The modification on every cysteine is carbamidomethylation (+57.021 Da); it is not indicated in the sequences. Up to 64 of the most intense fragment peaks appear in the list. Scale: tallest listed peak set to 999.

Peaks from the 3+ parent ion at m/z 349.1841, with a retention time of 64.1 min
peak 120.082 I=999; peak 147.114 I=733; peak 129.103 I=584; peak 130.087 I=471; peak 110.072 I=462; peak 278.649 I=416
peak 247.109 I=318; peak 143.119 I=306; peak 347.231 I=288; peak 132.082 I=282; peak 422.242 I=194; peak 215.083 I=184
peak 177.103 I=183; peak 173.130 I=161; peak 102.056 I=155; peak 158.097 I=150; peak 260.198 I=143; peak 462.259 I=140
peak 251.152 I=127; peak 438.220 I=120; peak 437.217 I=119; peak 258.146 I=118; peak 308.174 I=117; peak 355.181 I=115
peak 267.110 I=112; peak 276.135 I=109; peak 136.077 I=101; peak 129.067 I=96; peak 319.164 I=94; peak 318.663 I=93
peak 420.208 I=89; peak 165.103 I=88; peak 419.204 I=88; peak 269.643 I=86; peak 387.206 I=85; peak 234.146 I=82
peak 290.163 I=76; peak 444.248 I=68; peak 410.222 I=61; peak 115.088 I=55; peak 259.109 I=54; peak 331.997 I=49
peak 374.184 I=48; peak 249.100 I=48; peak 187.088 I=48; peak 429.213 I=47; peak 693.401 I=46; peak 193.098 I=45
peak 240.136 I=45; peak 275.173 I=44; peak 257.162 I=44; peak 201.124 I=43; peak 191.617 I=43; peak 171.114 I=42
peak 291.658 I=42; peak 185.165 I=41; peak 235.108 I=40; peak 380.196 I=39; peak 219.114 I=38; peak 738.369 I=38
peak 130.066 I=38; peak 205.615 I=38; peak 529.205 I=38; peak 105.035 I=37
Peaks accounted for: 147.114 (y1); 260.198 (y2); 347.231 (y3); 462.259 (y4); 738.369 (y6); 438.220 (y7^2); 171.114 (b2); 308.174 (b3); 437.217 (b4); 219.114 (b4^2); 129.103 (y1-H2O); 130.087 (y1-NH3); 444.248 (y4-H2O); 429.213 (y7-H2O^2); 290.163 (b3-H2O); 419.204 (b4-H2O); 143.119 (a2); 173.130 (int SL-CO); 201.124 (int SL); 249.100 (int HE-H2O); 251.152 (int LH); 267.110 (int HE); 380.196 (int LHE); 529.205 (int HEFD); 102.056 (Imm-E); 110.072 (Imm-H); 120.082 (Imm-F)
Match: GLHEFDSLK, probability 0.99
Modified residues: none
Calculated mass: 1044.5240 Da
Mass error: +6.2 ppm
Share of listed intensity explained: 60%
Protein: Phosphatidylinositol 4,5-bisphosphate 3-kinase catalytic subunit beta isoform (PIK3CB, P42338)
Species: Homo sapiens
Observed mass: 1044.530 Da

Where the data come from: The sample material stems from Homo sapiens. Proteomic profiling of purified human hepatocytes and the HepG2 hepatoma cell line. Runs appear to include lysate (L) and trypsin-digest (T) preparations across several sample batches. The sample: method: Q Exactive, LC-MS/MS. Digested with trypsin. For these spectra the fragmentation method was HCD.